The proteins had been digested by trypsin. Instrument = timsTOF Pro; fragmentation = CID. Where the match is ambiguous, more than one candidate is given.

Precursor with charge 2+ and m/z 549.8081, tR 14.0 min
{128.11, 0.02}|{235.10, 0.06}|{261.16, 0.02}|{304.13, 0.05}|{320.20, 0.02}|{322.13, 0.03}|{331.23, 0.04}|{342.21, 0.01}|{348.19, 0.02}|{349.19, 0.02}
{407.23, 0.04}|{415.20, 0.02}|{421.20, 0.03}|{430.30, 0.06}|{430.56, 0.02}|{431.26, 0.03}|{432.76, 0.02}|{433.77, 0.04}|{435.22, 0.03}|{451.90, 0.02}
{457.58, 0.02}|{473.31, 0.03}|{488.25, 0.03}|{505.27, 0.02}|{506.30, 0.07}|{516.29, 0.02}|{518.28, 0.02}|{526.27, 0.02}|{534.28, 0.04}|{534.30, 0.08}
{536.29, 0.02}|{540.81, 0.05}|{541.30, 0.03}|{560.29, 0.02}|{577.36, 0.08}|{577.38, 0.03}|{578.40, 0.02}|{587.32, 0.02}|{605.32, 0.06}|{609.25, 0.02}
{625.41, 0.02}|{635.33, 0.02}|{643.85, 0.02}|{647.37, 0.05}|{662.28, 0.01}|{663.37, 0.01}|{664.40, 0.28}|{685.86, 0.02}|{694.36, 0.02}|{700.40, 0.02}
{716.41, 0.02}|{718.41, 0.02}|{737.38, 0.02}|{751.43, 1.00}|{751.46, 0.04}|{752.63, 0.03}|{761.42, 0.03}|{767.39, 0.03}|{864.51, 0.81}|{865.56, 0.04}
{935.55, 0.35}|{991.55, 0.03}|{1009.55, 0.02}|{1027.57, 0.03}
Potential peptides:
* YAISSFVIAK, 99%
Mods: none
Chemical formula: C53H83N11O14
Calculated mass: 1097.6121 Da
Precursor error: -9.5 ppm
Explained intensity: 71%
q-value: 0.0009
Neutral mass: 1097.602 Da
Specificity: one end was not made by the enzyme
Residues whose order the peaks leave open: I8-K10
Matched peaks: 331.23 y3, 430.30 y4, 577.36 y5, 664.40 y6, 751.43 y7, 864.51 y8, 432.76 y8(2+), 935.55 y9, 235.10 b2, 348.19 b3, 435.22 b4, 647.37 y6-17, 407.23 a4, 540.81 precursor-18(2+), 541.30 precursor-17(2+), 421.20 internal SSFV, 431.26 internal FVIA